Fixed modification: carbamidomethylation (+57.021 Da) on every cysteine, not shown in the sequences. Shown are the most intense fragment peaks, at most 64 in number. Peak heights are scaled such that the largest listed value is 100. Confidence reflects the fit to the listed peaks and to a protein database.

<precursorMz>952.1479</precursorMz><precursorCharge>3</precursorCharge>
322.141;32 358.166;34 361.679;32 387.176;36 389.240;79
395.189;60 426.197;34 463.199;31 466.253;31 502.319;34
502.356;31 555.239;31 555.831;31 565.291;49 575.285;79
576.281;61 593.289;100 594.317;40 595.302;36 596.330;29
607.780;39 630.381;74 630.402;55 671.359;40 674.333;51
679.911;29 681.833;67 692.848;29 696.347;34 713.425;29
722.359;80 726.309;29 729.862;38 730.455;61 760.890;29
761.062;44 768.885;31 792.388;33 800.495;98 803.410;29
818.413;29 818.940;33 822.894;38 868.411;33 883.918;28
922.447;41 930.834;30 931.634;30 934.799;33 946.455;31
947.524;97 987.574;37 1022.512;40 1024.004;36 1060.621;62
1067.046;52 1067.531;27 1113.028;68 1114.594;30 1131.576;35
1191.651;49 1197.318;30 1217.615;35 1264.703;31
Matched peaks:
m/z 389.24: y3
m/z 502.32: y4
m/z 630.38: y5
m/z 800.50: y7
m/z 947.52: y8
m/z 1060.62: y9
m/z 1191.65: y10
m/z 596.33: y10++
m/z 1067.05: y20++
m/z 322.14: b3
m/z 593.29: b6
m/z 792.39: b8
m/z 1022.51: y19-H2O++
m/z 575.29: b6-H2O
Candidates, best first: {"SYATGIQAQGGTNINDAMLM[Oxidation]AVQLLEK selected as M+1": "65%", "SYATGIQAQGGTNIN[Deamidated]DAMLM[Oxidation]AVQLLEK": "10%", "SYATGIQAQGGTN[Deamidated]INDAMLM[Oxidation]AVQLLEK": "10%"}
Protein match: Inter-alpha-trypsin inhibitor heavy chain H4 (ITIH4, Q3T052)
Species: Bos taurus
Precursor neutral mass: 2853.422 Da (M+1 peak)

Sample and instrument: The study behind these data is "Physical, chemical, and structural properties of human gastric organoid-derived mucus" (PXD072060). The study covers Homo sapiens and Sus scrofa domesticus. Sample details: material: bioengineered gastric mucus (organoid air-liquid interface monolayer); strain: gastric organoid. The peptides result from digestion with trypsin. Tandem mass spectra were obtained on Bruker Daltonics timsTOF series.